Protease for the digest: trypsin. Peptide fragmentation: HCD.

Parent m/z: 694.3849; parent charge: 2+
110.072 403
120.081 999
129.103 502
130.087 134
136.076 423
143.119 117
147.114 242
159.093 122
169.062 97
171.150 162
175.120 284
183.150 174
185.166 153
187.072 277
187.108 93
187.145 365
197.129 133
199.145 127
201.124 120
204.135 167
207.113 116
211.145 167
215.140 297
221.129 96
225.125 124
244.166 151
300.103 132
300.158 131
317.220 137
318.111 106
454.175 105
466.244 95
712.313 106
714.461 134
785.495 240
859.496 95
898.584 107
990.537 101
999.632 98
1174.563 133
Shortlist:
1. EGMATLAALNVLGK (prob. 0.99)
Modifications: none
Elemental formula: C60H106N16O19S
Calculated monoisotopic mass: 1386.7541 Da
Precursor mass error: +0.8 ppm
Backbone bonds with an ion: 9 of 13
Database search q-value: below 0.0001
Measured neutral mass: 1386.755 Da
Assignments: 129.10 (y1-H2O), 130.09 (y1-NH3), 147.11 (y1), 169.06 (b2-H2O), 187.07 (b2), 187.11 (y2-NH3), 204.14 (y2), 300.10 (b3-H2O), 317.22 (y3), 318.11 (b3), 714.46 (y7), 785.50 (y8), 898.58 (y9), 999.63 (y10)